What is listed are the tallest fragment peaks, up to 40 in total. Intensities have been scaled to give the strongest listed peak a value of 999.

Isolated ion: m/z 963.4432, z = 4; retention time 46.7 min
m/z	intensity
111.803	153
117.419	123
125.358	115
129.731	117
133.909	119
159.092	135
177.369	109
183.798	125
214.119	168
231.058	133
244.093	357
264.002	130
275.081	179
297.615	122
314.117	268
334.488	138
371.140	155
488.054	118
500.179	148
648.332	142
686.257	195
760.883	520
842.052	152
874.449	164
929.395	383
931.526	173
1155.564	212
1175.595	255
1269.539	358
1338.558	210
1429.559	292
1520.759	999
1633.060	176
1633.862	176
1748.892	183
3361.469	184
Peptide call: C(+39.99)LGGEWSRPQDC(+57.02)ISTNC(+57.02)VNLPTFEDAVLTDREK, probability 40%
Marked peaks:
648.332,y5+
931.526,y8+
1175.595,y10+
1520.759,y13+
760.883,y13++
1633.862,y14+
874.449,y15++
314.117,b3+
371.140,b4+
500.179,b5+
686.257,b6+
929.395,b8+
1269.539,b11+
1429.559,b12+
214.119,VN internal
244.093,QD internal
275.081,NC(+57.02) internal
159.092,W immonium

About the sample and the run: Peptides were generated by digestion with trypsin. The experiment used Q Exactive as its mass spectrometer.